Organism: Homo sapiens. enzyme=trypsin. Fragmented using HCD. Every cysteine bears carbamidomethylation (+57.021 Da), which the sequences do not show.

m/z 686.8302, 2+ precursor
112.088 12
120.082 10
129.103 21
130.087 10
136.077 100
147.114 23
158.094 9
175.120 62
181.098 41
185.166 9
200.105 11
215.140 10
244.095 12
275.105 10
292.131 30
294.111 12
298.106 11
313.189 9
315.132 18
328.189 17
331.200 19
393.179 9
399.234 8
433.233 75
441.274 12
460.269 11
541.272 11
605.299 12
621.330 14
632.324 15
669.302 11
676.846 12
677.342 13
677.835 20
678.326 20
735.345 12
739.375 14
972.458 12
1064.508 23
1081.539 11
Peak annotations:
- y1+ +R, 175.120
- y3+ +RE, 460.269
- y6++ +LYE, 433.233
- y8+ +TD, 1081.539
- y8++, 541.272
- y9++ +Q, 605.299
- b2+ +YQ, 292.131
- b3+ +T, 393.179
- y1-NH3+, 158.094
- y5-NH3+, 735.345
- y8-NH3+, 1064.508
- b2-NH3+, 275.105
- p-H2O++, 677.835
- p-NH3++, 678.326
- imm(R-NH3), 112.088
- imm(Y), 136.077
Candidates:
#1 YQTDLYERER, probability 99%
Molecular formula: C59H89N17O21
Monoisotopic mass: 1371.6419 Da
Precursor error: +2.9 ppm
Bond coverage: 6 of 9
Residues whose order the peaks leave open: L5-E7, R8-E9